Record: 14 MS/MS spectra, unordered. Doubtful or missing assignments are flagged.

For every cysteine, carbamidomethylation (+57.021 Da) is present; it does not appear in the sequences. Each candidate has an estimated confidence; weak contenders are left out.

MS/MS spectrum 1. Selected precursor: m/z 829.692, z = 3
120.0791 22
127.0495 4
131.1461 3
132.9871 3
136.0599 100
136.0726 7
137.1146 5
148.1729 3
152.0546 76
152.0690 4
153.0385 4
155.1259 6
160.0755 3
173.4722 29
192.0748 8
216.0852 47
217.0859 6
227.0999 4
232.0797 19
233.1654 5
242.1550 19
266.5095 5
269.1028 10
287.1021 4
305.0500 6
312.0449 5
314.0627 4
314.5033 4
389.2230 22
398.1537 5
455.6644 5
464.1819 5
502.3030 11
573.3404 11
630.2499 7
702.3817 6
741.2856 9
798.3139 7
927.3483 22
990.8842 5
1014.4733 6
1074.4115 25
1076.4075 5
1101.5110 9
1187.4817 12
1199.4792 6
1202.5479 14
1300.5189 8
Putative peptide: MHETNQGEFITSDS[Phospho]QEALFSK[Label:13C(6)15N(2)]
Chance of being right: 80%
Alternatives: MHETNQGEFITS[Phospho]DSQEALFSK[Label:13C(6)15N(2)] (20%)
Organism: Homo sapiens | Measured neutral mass: 2486.054 Da
Matched peaks under the best match: 155.1259 [y1], 242.1550 [y2], 389.2230 [y3], 502.3030 [y4], 573.3404 [y5], 702.3817 [y6], 1199.4792 [y10], 1300.5189 [y11], 269.1028 [b2], 741.2856 [b6], 798.3139 [b7], 927.3483 [b8], 464.1819 [b8++], 1074.4115 [b9], 1187.4817 [b10], 137.1146 [y1-H2O], 1014.4733 [y9-H3PO4], 1101.5110 [y10-H3PO4], 1202.5479 [y11-H3PO4], 455.6644 [b8-NH3++], 120.0791 [imm. F]

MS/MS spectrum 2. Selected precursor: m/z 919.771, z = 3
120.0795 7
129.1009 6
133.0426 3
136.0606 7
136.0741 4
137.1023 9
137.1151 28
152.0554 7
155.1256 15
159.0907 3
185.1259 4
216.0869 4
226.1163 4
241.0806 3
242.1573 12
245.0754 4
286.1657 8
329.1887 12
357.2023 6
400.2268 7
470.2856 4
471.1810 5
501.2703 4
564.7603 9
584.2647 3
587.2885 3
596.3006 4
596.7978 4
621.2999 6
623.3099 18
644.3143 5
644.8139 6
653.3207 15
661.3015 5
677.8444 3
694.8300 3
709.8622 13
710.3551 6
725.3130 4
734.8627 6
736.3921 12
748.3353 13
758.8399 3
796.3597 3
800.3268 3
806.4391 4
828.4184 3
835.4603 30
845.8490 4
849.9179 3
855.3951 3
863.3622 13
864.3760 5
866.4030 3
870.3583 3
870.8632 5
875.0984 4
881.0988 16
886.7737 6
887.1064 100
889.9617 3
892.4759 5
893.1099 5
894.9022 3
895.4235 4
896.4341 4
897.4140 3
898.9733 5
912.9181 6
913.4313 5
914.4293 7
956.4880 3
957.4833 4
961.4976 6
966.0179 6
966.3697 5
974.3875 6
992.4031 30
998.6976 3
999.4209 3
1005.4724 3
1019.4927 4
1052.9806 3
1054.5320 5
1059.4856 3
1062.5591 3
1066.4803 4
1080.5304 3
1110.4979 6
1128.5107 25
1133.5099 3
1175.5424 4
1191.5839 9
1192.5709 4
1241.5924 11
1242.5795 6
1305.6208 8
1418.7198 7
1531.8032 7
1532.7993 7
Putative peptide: R[Label:13C(6)15N(4)]LNNDLVGS[Phospho]TENLLK[Label:13C(6)15N(2)]EDSCTASSK[Label:13C(6)15N(2)]
Chance of being right: 95%
Modified residues: a heavy SILAC label on R1, phosphorylation on S9, a heavy SILAC label on K15 and a heavy SILAC label on K24 | Organism: Homo sapiens | Measured neutral mass: 2756.291 Da
Matched peaks: 155.1256 [y1], 242.1573 [y2], 329.1887 [y3], 400.2268 [y4], 501.2703 [y5], 661.3015 [y6], 748.3353 [y7], 863.3622 [y8], 992.4031 [y9], 1128.5107 [y10], 564.7603 [y10++], 1241.5924 [y11], 621.2999 [y11++], 677.8444 [y12++], 734.8627 [y13++], 849.9179 [y15++], 623.3099 [b5], 736.3921 [b6], 835.4603 [b7], 892.4759 [b8], 1059.4856 [b9], 758.8399 [b13++], 1005.4724 [b17++], 137.1151 [y1-H2O], 974.3875 [y9-H2O], 1110.4979 [y10-H2O], 912.9181 [y17-H3PO4++], 961.4976 [b9-H3PO4], 1062.5591 [b10-H3PO4], 1191.5839 [b11-H3PO4], 596.3006 [b11-H3PO4++], 1305.6208 [b12-H3PO4], 653.3207 [b12-H3PO4++], 1418.7198 [b13-H3PO4], 709.8622 [b13-H3PO4++], 1531.8032 [b14-H3PO4], 898.9733 [b16-H3PO4++], 956.4880 [b17-H3PO4++], 887.1064 [precursor-H3PO4+++], 245.0754 [internal ED], 133.0426 [imm. C(cam)], 596.7978 [b11-H3PO4++ iso1], 710.3551 [b13-H3PO4++ iso1], 864.3760 [y8 iso1], 913.4313 [y17-H3PO4++ iso1], 1192.5709 [b11-H3PO4 iso1], 1242.5795 [y11 iso1], 1532.7993 [b14-H3PO4 iso1]

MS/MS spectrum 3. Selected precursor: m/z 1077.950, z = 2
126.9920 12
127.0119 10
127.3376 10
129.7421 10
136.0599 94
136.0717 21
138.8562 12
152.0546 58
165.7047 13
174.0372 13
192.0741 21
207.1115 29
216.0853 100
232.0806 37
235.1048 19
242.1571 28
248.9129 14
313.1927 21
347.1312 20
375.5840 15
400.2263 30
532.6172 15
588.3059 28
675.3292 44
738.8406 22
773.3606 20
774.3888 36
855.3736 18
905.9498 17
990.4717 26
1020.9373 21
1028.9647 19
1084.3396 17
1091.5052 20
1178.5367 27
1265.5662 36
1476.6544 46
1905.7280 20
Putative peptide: SFNYS[Phospho]PNSSTSEVSSTSASK[Label:13C(6)15N(2)]
Chance of being right: 98%
Modified residues: phosphorylation on S5 and a heavy SILAC label on K20 | Organism: Homo sapiens | Measured neutral mass: 2153.885 Da
Matched peaks: 242.1571 [y2], 313.1927 [y3], 400.2263 [y4], 588.3059 [y6], 675.3292 [y7], 774.3888 [y8], 990.4717 [y10], 1091.5052 [y11], 1178.5367 [y12], 1265.5662 [y13], 1476.6544 [y15], 738.8406 [y15++], 235.1048 [b2], 773.3606 [y16-H3PO4++], 207.1115 [a2], 1028.9647 [precursor-H3PO4++], 136.0717 [imm. Y]

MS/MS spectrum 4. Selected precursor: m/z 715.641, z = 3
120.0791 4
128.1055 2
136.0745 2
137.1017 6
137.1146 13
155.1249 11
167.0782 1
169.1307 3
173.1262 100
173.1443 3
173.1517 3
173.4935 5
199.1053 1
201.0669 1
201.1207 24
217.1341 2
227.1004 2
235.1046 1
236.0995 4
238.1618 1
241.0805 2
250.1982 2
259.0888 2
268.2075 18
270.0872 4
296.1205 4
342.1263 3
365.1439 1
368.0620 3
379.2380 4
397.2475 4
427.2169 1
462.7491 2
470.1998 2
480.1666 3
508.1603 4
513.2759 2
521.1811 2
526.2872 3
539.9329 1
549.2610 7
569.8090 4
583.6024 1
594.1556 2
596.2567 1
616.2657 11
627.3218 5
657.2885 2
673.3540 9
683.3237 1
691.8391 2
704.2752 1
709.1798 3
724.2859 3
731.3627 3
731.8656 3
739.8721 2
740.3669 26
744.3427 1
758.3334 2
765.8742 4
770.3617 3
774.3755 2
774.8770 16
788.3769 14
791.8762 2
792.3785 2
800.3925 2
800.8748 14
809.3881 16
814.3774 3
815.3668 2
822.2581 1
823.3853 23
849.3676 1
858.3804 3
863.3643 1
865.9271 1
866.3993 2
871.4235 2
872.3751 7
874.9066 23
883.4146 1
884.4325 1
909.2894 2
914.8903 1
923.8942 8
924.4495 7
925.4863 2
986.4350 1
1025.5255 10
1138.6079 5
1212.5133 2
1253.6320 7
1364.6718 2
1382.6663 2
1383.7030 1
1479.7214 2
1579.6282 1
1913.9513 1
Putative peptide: SLMS[Phospho]S[Phospho]PEDLTK[Label:13C(6)15N(2)]DFEELK[Label:13C(6)15N(2)]
Chance of being right: 99%
Modified residues: phosphorylation on S4, phosphorylation on S5, a heavy SILAC label on K11 and a heavy SILAC label on K17 | Organism: Homo sapiens | Measured neutral mass: 2143.901 Da
Matched peaks: 155.1249 [y1], 268.2075 [y2], 397.2475 [y3], 526.2872 [y4], 673.3540 [y5], 788.3769 [y6], 462.7491 [y7++], 1025.5255 [y8], 513.2759 [y8++], 1138.6079 [y9], 569.8090 [y9++], 1253.6320 [y10], 627.3218 [y10++], 1382.6663 [y11], 691.8391 [y11++], 1479.7214 [y12], 740.3669 [y12++], 201.1207 [b2], 137.1146 [y1-H2O], 250.1982 [y2-H2O], 379.2380 [y3-H2O], 770.3617 [y6-H2O], 1364.6718 [y11-H2O], 683.3237 [y11-NH3++], 731.3627 [y12-H2O++], 731.8656 [y12-NH3++], 774.8770 [y13-H3PO4++], 815.3668 [y13-NH3++], 858.3804 [y14-H3PO4++], 923.8942 [y15-H3PO4++], 909.2894 [b8-H3PO4], 173.1262 [a2], 199.1053 [internal PE-CO], 227.1004 [internal PE], 238.1618 [internal TK[Label:13C(6)15N(2)]], 241.0805 [internal EE-H2O], 259.0888 [internal EE], 342.1263 [internal PED], 521.1811 [internal DFEE], 120.0791 [imm. F]

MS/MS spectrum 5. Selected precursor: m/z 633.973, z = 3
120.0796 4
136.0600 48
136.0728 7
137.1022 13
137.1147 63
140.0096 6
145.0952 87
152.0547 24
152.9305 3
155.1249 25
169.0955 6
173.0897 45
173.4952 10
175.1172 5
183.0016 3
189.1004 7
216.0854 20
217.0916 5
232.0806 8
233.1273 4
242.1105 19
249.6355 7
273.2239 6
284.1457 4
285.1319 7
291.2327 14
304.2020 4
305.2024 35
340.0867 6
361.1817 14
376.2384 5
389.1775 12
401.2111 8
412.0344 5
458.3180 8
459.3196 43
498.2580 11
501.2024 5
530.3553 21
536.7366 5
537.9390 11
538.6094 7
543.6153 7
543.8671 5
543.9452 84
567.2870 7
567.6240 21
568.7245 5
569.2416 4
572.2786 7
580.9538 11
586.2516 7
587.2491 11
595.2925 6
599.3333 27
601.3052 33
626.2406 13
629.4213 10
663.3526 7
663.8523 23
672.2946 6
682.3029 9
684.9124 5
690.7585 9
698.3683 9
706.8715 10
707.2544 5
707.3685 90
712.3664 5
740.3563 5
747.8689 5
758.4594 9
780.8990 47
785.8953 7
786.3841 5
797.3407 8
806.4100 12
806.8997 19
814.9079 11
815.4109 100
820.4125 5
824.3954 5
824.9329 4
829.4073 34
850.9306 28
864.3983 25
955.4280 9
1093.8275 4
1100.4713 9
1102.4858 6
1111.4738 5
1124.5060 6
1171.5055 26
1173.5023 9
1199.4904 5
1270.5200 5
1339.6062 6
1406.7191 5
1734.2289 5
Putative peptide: TAS[Phospho]FSESR[Label:13C(6)15N(4)]ADEVAPAK[Label:13C(6)15N(2)]K[Label:13C(6)15N(2)]
Chance of being right: 98%
Modified residues: phosphorylation on S3, a heavy SILAC label on R8, a heavy SILAC label on K16 and a heavy SILAC label on K17 | Organism: Homo sapiens | Measured neutral mass: 1898.897 Da
Matched peaks: 155.1249 [y1], 291.2327 [y2], 459.3196 [y4], 530.3553 [y5], 629.4213 [y6], 758.4594 [y7], 599.3333 [y11++], 663.8523 [y12++], 707.3685 [y13++], 780.8990 [y14++], 864.3983 [y15++], 173.0897 [b2], 340.0867 [b3], 137.1147 [y1-H2O], 273.2239 [y2-H2O], 698.3683 [y13-H2O++], 815.4109 [y15-H3PO4++], 850.9306 [y16-H3PO4++], 242.1105 [b3-H3PO4], 389.1775 [b4-H3PO4], 1173.5023 [b11-H3PO4], 587.2491 [b11-H3PO4++], 672.2946 [b13-H3PO4++], 824.3954 [b16-H3PO4++], 145.0952 [a2], 601.3052 [precursor-H3PO4+++], 169.0955 [internal AP], 305.2024 [internal PAK[Label:13C(6)15N(2)]], 376.2384 [internal APAK[Label:13C(6)15N(2)]], 120.0796 [imm. F]

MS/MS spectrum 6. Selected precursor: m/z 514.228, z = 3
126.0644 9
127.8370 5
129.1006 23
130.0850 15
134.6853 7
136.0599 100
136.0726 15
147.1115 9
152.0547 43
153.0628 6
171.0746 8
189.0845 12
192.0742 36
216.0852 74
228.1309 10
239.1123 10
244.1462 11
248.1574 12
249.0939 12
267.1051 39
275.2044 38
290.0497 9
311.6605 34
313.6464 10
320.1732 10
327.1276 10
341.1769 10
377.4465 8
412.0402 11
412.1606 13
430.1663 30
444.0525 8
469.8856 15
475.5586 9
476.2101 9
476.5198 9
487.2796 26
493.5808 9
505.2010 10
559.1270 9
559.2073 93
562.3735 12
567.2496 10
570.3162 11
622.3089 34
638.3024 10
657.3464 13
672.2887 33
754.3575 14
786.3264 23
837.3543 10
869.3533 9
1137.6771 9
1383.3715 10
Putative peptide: HEYELNST[Phospho]PDKK
Chance of being right: 85%
Alternatives: HEYELNS[Phospho]TPDKK (10%)
Modified residues: phosphorylation on T8 | Organism: Homo sapiens | Measured neutral mass: 1539.662 Da
Matched peaks under the best match: 147.1115 [y1], 275.2044 [y2], 487.2796 [y4], 244.1462 [y4++], 869.3533 [y7], 267.1051 [b2], 430.1663 [b3], 559.2073 [b4], 672.2887 [b5], 786.3264 [b6], 129.1006 [y1-H2O], 130.0850 [y1-NH3], 570.3162 [y5-H3PO4], 657.3464 [y6-H3PO4], 249.0939 [b2-H2O], 412.1606 [b3-H2O], 239.1123 [a2], 341.1769 [internal PDK], 136.0726 [imm. Y]

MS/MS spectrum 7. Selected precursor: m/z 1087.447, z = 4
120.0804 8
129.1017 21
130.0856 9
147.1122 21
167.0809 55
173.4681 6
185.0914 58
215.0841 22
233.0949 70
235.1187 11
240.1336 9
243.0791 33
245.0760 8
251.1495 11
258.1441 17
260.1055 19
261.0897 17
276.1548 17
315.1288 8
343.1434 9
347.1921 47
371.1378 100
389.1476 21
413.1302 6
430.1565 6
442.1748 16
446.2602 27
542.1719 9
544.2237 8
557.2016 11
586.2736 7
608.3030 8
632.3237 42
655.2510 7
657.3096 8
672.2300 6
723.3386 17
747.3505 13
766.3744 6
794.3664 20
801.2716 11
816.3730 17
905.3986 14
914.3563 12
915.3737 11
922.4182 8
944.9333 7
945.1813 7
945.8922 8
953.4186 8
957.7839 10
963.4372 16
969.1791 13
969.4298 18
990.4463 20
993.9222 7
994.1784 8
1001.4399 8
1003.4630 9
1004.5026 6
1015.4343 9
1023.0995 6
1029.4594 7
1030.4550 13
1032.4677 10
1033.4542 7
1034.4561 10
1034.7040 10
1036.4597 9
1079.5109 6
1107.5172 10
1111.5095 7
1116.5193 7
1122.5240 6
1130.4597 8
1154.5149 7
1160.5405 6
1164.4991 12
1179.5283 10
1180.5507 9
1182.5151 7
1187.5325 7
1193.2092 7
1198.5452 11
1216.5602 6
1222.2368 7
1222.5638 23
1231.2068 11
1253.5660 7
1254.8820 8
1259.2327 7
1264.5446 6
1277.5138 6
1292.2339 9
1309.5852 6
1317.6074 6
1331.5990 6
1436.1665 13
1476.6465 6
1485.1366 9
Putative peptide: unidentified
Measured neutral mass: 4345.759 Da

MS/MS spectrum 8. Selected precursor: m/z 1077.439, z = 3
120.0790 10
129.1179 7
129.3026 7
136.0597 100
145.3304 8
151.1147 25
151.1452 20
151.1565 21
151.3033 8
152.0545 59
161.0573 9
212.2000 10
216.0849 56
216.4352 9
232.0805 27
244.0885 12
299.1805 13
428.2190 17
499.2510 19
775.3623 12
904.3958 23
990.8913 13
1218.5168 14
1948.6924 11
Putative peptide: no confident match
Measured neutral mass: 3229.295 Da

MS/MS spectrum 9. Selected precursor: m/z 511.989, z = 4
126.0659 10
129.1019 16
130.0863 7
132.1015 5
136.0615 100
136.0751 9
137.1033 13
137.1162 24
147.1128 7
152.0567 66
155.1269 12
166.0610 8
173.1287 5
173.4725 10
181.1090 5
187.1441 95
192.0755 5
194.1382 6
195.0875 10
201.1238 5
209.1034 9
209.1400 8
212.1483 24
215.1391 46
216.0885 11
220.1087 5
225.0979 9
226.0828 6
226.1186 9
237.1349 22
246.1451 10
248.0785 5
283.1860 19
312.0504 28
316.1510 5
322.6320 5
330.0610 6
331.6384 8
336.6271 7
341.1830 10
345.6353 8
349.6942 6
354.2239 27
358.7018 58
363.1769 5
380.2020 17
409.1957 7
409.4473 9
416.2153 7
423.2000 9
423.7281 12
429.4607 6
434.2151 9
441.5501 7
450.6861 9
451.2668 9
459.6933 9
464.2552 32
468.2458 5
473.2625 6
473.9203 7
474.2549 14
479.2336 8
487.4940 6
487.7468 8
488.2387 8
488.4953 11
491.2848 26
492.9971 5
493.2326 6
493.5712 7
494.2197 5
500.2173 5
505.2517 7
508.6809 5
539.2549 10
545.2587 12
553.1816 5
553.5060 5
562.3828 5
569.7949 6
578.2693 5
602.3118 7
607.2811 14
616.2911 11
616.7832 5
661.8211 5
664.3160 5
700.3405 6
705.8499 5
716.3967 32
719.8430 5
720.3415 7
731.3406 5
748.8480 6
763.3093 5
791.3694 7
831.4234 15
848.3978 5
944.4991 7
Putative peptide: TLVHSSS[Phospho]DGHIDPQHAAGK[Label:13C(6)15N(2)]
Chance of being right: 65%
Alternatives: TLVHSS[Phospho]SDGHIDPQHAAGK[Label:13C(6)15N(2)] (15%); TLVHS[Phospho]SSDGHIDPQHAAGK[Label:13C(6)15N(2)] (15%)
Organism: Homo sapiens | Measured neutral mass: 2043.927 Da
Matched peaks under the best match: 155.1269 [y1], 212.1483 [y2], 283.1860 [y3], 354.2239 [y4], 491.2848 [y5], 246.1451 [y5++], 716.3967 [y7], 358.7018 [y7++], 831.4234 [y8], 416.2153 [y8++], 944.4991 [y9], 569.7949 [y11++], 380.2020 [y11+++], 215.1391 [b2], 451.2668 [b4], 137.1162 [y1-H2O], 194.1382 [y2-H2O], 474.2549 [y5-NH3], 602.3118 [y6-NH3], 661.8211 [y13-H3PO4++], 748.8480 [y15-H3PO4++], 616.2911 [b12-H3PO4++], 187.1441 [a2], 487.4940 [precursor-H3PO4++++], 363.1769 [internal PQH], 423.2000 [internal DGHI], 434.2151 [internal PQHA], 505.2517 [internal PQHAA], 487.7468 [precursor-H3PO4++++ iso1], 616.7832 [b12-H3PO4++ iso1]

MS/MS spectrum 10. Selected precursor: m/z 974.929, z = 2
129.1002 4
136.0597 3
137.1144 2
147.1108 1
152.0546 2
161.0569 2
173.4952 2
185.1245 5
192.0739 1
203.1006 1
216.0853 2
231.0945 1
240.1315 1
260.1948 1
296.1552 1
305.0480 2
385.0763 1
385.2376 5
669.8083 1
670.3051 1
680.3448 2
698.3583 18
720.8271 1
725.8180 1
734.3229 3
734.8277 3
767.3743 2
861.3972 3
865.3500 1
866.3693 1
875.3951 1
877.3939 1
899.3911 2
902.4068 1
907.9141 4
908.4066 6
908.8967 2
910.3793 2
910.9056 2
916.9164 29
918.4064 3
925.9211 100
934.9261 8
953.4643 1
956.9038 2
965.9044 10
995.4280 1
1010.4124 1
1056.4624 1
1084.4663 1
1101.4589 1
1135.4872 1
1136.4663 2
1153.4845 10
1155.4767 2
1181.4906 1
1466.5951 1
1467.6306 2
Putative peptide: ER[Label:13C(6)15N(4)]ESSANNSVS[Phospho]PSESLR[Label:13C(6)15N(4)]
Chance of being right: 98%
Modified residues: a heavy SILAC label on R2, phosphorylation on S11 and a heavy SILAC label on R17 | Organism: Homo sapiens | Measured neutral mass: 1947.843 Da
Matched peaks: 185.1245 [y1], 385.2376 [y3], 698.3583 [y6], 865.3500 [y7], 910.3793 [y16++], 296.1552 [b2], 670.3051 [b6], 1084.4663 [b10], 680.3448 [y6-H2O], 767.3743 [y7-H3PO4], 953.4643 [y9-H3PO4], 861.3972 [y16-H3PO4++], 1153.4845 [b11-H3PO4], 1466.5951 [b14-H3PO4], 925.9211 [precursor-H3PO4++], 965.9044 [precursor-H2O++]

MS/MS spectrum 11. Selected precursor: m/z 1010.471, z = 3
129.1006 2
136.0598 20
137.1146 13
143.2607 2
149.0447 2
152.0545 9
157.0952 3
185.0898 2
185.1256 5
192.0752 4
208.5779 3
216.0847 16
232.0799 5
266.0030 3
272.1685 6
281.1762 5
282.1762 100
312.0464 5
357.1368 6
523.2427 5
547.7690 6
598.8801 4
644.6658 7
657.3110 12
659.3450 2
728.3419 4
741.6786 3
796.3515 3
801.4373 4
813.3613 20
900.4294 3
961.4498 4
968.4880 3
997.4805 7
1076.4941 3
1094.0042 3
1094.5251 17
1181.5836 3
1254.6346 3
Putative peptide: unidentified
Measured neutral mass: 3028.391 Da

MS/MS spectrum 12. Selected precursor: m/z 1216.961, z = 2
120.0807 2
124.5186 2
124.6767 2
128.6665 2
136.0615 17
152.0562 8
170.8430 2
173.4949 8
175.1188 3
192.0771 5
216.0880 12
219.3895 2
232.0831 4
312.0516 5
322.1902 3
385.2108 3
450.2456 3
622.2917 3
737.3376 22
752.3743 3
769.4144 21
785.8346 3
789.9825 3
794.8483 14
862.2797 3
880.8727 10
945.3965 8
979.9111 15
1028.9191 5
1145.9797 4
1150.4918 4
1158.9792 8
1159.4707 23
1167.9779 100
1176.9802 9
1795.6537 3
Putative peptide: FNDS[Phospho]EGDDTEETEDYRQFR
Chance of being right: 99%
Modified residues: phosphorylation on S4 | Organism: Homo sapiens | Measured neutral mass: 2431.907 Da
Matched peaks: 175.1188 [y1], 322.1902 [y2], 450.2456 [y3], 769.4144 [y5], 622.2917 [y9++], 737.3376 [y11++], 794.8483 [y12++], 880.8727 [y14++], 945.3965 [y15++], 752.3743 [y5-NH3], 785.8346 [y12-H2O++], 979.9111 [y16-H3PO4++], 862.2797 [b8-H3PO4], 1167.9779 [precursor-H3PO4++], 120.0807 [imm. F]

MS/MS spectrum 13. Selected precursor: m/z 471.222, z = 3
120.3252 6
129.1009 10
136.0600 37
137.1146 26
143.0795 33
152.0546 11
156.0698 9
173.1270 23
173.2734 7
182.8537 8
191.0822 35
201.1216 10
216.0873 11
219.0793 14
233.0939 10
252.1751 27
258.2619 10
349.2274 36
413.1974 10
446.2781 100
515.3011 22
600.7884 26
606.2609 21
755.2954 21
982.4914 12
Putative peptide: LSMEDSK[Label:13C(6)15N(2)]S[Phospho]PPPK[Label:13C(6)15N(2)]
Chance of being right: 90%
Alternatives: LSMEDS[Phospho]K[Label:13C(6)15N(2)]SPPPK[Label:13C(6)15N(2)] (10%)
Modified residues: a heavy SILAC label on K7, phosphorylation on S8 and a heavy SILAC label on K12 | Organism: Homo sapiens | Measured neutral mass: 1410.644 Da
Matched peaks under the best match: 252.1751 [y2], 349.2274 [y3], 446.2781 [y4], 606.2609 [y10++], 201.1216 [b2], 137.1146 [y1-H2O], 515.3011 [y5-H3PO4], 600.7884 [y11-H3PO4++], 173.1270 [a2], 191.0822 [internal SM-CO], 219.0793 [internal SM]

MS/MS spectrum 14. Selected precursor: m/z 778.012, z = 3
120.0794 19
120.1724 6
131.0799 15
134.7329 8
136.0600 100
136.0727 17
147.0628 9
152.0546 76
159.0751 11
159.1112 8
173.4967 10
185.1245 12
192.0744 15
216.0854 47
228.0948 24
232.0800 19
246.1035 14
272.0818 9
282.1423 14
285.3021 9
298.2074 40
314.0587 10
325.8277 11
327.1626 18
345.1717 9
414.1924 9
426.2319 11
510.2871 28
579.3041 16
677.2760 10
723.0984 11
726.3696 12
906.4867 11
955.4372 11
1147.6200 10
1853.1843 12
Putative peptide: no peptide assigned
Measured neutral mass: 2331.014 Da

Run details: Source organism: Homo sapiens. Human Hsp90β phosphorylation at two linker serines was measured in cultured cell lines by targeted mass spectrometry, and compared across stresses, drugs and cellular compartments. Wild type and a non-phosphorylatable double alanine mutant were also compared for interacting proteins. MS used: Orbitrap Fusion.